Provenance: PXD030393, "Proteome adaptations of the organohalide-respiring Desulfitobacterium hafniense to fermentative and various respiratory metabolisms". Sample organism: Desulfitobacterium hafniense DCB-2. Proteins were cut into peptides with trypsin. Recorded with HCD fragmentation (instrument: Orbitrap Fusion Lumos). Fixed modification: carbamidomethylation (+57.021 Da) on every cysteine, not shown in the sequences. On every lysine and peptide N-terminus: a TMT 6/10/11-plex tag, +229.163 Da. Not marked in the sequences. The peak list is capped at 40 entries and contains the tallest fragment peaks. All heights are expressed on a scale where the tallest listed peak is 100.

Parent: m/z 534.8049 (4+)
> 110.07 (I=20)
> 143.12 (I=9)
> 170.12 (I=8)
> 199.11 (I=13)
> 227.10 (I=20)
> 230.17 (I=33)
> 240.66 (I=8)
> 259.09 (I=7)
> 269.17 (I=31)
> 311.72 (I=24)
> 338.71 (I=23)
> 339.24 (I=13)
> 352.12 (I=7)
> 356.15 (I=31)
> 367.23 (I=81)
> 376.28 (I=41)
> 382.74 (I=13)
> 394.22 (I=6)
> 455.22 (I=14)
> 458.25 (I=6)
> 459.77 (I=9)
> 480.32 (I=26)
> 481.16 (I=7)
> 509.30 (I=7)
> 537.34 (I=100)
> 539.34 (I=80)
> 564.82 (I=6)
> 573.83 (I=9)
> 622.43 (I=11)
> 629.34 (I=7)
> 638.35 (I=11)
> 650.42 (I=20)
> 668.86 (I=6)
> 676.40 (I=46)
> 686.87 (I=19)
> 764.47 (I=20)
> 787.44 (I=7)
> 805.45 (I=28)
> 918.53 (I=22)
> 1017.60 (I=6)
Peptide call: HLGINPEEVLEHYK
ID confidence: 0.99
Mods: only the fixed ones
Formula: C92[13C]8H156N22[15N]2O27
Mass error: +5.8 ppm
Matched intensity: 93%
Bonds covered: 13 of 13
Protein: Transcriptional regulator, XRE family (Dhaf_3128, B8G090)
Neutral mass: 2135.190 Da
Fragment assignments:
* 110.07 = immonium H
* 199.11 = int. PE-CO
* 227.10 = int. PE
* 230.17 = intact tag
* 240.66 = b2^2
* 259.09 = int. EE
* 269.17 = b3^2
* 338.71 = y3^2
* 339.24 = a1
* 356.15 = int. PEE
* 367.23 = b1
* 376.28 = y1
* 382.74 = b5^2
* 394.22 = y4-H2O^2
* 455.22 = int. PEEV
* 458.25 = y9^3
* 459.77 = y5^2
* 480.32 = b2
* 509.30 = y6^2
* 537.34 = b3
* 539.34 = y2
* 564.82 = y7-H2O^2
* 573.83 = y7^2
* 622.43 = a4
* 629.34 = y8-H2O^2
* 638.35 = y8^2
* 650.42 = b4
* 676.40 = y3
* 686.87 = y9^2
* 764.47 = b5
* 787.44 = y4-H2O
* 805.45 = y4
* 918.53 = y5
* 1017.60 = y6